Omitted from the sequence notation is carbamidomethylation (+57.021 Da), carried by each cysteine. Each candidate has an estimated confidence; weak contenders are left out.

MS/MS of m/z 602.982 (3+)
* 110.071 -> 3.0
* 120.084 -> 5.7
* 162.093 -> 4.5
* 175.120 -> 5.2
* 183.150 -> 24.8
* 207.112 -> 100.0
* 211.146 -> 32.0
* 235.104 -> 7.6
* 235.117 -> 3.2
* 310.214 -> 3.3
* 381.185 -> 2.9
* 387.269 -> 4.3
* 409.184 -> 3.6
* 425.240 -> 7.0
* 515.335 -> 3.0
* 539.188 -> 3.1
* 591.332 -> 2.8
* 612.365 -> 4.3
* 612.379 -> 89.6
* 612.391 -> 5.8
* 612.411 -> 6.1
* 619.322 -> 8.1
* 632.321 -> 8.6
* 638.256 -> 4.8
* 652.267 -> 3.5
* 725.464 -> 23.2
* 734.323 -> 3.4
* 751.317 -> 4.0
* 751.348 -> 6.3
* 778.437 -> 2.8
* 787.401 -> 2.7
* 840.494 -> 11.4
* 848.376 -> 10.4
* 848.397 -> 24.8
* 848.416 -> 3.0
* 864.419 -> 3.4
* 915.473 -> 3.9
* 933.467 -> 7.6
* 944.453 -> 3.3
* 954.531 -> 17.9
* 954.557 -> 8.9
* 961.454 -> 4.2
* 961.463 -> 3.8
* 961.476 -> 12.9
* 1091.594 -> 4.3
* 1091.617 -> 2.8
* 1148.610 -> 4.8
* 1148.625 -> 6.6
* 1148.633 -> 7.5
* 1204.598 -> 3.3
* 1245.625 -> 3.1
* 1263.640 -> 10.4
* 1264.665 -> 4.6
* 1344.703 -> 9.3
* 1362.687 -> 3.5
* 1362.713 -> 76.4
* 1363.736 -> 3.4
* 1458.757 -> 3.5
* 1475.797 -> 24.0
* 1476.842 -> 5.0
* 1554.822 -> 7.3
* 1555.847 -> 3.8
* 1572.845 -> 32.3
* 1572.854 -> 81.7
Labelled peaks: 175.120 = y1 +R; 387.269 = y3 +VL; 515.335 = y4 +Q; 612.379 = y5 +P; 725.464 = y6 +L; 840.494 = y7 +D; 954.531 = y8 +N; 1091.594 = y9 +H; 1148.610 = y10 +G; 1263.640 = y11 +D; 632.321 = y11^2; 1362.713 = y12 +V; 1475.797 = y13 +L; 1572.854 = y14 +P; 235.104 = b2 +SF; 1245.625 = y11-H2O; 1344.703 = y12-H2O; 1458.757 = y13-NH3; 1554.822 = y14-H2O; 1555.847 = y14-NH3; 207.112 = a2; 183.150 = internal PL-CO; 211.146 = internal PL; 310.214 = internal PLV; 409.184 = internal VDGH; 425.240 = internal PLVD; 619.322 = internal PLVDGH; 110.071 = H immonium; 120.084 = F immonium
Candidates: {"SFPLVDGHNDLPQVLR": "99%"}
Chemical formula: C81H127N23O24 | Share of listed intensity explained: 73% | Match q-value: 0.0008 | Protein: Dipeptidase 3 (DPEP3, G2HFK4) | Position in protein: 115-130 | Protein's organism: Pan troglodytes | Precursor neutral mass: 1805.924 Da

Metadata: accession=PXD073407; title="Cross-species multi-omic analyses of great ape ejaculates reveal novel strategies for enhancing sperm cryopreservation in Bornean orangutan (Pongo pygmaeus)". Organisms in this study: Pan troglodytes and Pongo pygmaeus. Sample details: material: seminal plasma. Proteolysis: trypsin. Recorded on Orbitrap Fusion.